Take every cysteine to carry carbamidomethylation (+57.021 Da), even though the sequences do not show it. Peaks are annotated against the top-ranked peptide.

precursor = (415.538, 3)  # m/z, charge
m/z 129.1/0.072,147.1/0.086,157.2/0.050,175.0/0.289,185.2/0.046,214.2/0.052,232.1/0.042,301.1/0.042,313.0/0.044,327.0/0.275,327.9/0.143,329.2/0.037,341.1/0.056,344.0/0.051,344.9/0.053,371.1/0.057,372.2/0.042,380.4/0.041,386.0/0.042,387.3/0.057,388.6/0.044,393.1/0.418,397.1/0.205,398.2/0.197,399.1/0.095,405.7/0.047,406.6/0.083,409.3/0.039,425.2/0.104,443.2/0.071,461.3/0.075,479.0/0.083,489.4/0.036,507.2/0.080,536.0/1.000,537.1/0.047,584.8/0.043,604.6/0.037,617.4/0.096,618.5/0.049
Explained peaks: 536.0 y11++ or b12++, 393.1 y7++, 175.0 y1 or b2, 147.1 a2, 479.0 y9++, 507.2 y10++ or b11++
ID: SSGGGDPEGLRGR - secure, 99%
Modified residues: none | Matched intensity: 44% | Bond coverage: 2 of 12 | Source protein: Monofunctional C1-tetrahydrofolate synthase, mitochondrial (Mthfd1l, Q3V3R1) | Location: 37-49 | Precursor neutral mass: 1243.592 Da

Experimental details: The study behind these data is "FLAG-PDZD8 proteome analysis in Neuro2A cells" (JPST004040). The sample comes from Mus musculus. The study identifies proteins that co-purify with PDZD8 in mouse Neuro2A neuroblastoma cells. FLAG-PDZD8 complexes were immunopurified from cells stably expressing FLAG-PDZD8 or a control vector, separated by SDS-PAGE, and analysed by shotgun proteomics. Peptides found in the control were subtracted from those in the FLAG-PDZD8 sample. Sample conditions: strain: Neuro2A; material: cells; extract: anti-FLAG immunoprecipitate, SDS-PAGE gel. Protease for the digest: trypsin. Note that the instrument was LTQ Orbitrap. Low-resolution MS/MS; allow 0.5 m/z on fragment masses.